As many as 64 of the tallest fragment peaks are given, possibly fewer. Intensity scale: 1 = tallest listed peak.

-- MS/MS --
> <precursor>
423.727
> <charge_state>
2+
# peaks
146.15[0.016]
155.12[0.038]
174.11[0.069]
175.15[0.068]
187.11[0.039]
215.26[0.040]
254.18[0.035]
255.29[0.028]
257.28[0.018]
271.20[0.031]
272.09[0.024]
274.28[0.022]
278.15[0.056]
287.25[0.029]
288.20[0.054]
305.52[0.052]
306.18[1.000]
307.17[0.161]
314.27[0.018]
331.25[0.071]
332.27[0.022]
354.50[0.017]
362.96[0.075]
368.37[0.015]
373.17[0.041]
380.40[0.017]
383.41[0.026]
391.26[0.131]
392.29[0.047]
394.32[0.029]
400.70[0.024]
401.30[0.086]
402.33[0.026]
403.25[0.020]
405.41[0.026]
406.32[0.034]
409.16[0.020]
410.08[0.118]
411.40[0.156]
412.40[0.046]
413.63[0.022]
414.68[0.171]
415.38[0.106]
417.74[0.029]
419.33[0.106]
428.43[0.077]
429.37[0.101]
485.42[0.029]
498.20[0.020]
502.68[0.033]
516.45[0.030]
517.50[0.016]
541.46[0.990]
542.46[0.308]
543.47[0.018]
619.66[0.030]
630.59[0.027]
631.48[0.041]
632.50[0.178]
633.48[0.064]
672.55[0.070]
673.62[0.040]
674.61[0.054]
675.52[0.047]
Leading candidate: SW[+31.9898]LPGVR (confidence 0.90)
PTMs: dioxidation on W2
Bond coverage: 5 of 6
Taxon: Selaginella moellendorffii
Measured neutral mass: 845.439 Da
Residues whose order the peaks leave open: S1-W2
Matched peaks: 274.28 y2, 331.25 y3, 428.43 y4, 541.46 y5, 306.18 b2, 419.33 b3, 516.45 b4, 672.55 b6, 411.40 y4-NH3, 288.20 b2-H2O, 401.30 b3-H2O, 278.15 a2, 391.26 a3, 414.68 precursor-H2O^2, 402.33 b3-H2O+i, 412.40 y4-NH3+i, 542.46 y5+i, 673.62 b6+i

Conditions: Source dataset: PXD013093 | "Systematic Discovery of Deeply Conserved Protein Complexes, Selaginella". Material from Selaginella moellendorffii was analysed. Recorded for this sample: run type: fraction series; material: green tissue; extract: native protein extract, size exclusion chromatography; fraction: SEC fraction 05. Digest: trypsin. The instrument was Orbitrap Fusion Lumos. Fragment masses are of low resolution, good to about 0.5 m/z.